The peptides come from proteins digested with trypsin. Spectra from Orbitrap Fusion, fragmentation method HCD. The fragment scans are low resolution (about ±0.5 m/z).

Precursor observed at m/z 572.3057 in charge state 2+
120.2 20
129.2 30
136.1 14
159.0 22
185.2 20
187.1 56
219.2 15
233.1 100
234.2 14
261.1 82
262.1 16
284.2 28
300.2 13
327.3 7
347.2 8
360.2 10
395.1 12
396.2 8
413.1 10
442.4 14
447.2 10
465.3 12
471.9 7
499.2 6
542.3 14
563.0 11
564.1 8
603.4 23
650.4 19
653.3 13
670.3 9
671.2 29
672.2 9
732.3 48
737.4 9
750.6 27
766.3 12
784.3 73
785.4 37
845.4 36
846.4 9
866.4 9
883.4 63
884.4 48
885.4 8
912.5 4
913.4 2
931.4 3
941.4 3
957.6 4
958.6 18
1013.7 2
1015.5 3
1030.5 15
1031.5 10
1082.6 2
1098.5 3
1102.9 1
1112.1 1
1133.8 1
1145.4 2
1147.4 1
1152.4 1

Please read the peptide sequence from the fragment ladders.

The precursor's neutral mass is 1142.597 Da, given m/z 572.3057 and charge 2+.

In the y series, reading runs from the C-terminus and begins at water plus a proton (19.018):
y2 284.2: +265.2 = a gap that could be H + K/Q
y3 413.1: +128.9 = E
y4 542.3: +129.2 = E
y5 671.2: +128.9 = E
y6 784.3: +113.1 = L/I
y7 883.4: +99.1 = V
y8 1030.5: +147.1 = F
MH+ minus the last y ion: 113.1 = L/I

From the N-terminus, the b series, with one proton (1.007) as its origin:
b2 261.1: +260.1 = a gap that could be E + M, or F + L/I, or L/I + M(+15.99), or P + Y
b3 360.2: +99.1 = V

Partial sequence: LFVLEEE[265.2]. L stands for leucine or isoleucine, which have the same mass.

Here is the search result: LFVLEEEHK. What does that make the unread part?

The gap of 265.2 is HK, calculated 265.154.
Total: 1142.597 Da calculated, 1142.597 Da from the precursor.

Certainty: 99%
Fragment assignments: {"imm. F": 120.2, "y1-H2O": 129.2, "a2": 233.1, "b2": 261.1, "y2": 284.2, "y5-H2O++": 327.3, "b3": 360.2, "y3-H2O": 395.1, "y3": 413.1, "y7++": 442.4, "b8++": 499.2, "y4": 542.3, "y5-H2O": 653.3, "y5": 671.2, "y5 13C": 672.2, "y6-H2O": 766.3, "y6": 784.3, "y6 13C": 785.4, "y7-NH3": 866.4, "y7": 883.4, "y8": 1030.5, "y8 13C": 1031.5}